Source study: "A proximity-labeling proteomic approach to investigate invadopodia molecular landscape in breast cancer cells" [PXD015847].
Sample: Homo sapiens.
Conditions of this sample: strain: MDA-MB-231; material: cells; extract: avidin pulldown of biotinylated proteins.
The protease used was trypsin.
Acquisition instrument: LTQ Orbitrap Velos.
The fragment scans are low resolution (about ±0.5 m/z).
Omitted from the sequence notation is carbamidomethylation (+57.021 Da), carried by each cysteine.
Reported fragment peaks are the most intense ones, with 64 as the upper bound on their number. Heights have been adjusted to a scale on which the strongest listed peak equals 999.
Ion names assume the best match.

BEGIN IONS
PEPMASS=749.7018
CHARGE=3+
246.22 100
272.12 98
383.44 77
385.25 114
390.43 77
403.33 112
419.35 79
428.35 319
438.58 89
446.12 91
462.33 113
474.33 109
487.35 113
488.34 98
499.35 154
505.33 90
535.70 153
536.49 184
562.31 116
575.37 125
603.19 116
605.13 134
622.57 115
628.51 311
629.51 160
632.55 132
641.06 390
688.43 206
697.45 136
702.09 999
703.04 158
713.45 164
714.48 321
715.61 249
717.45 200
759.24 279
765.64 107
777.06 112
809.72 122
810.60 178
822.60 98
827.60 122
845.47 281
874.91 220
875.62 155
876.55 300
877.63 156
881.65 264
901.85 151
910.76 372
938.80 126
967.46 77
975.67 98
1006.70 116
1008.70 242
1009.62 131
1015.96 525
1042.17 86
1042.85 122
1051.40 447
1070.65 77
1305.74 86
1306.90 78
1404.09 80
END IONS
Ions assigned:
383.44 → y7^2+
428.35 → y4
487.35 → b5
499.35 → y5
605.13 → y12^2+
628.51 → y6
629.51 → y6 isotope
702.09 → y14^2+
713.45 → b14^2+
810.60 → b16^2+
822.60 → y8
845.47 → b8
874.91 → b17^2+
910.76 → b18^2+
938.80 → y18^2+
967.46 → y19^2+
1006.70 → b20-H2O^2+
1008.70 → y10
1009.62 → y10 isotope
1015.96 → b20^2+
1042.17 → b21-H2O^2+
1051.40 → b21^2+
1305.74 → y13
1306.90 → y13 isotope
Candidate sequences:
- KAS(fo)GDKETPPAEGEGHEAPIAK	35%
- K(fo)ASGDKETPPAEGEGHEAPIAK	25%
- (fo)-KASGDKETPPAEGEGHEAPIAK	25%
- something else	15%
The fragments leave the site open.
Protein match: SH3 and PX domain-containing protein 2A (SH3PXD2A, Q5TCZ1) | Position in protein: 354-375 | Protein's organism: Homo sapiens | Neutral mass: 2246.084 Da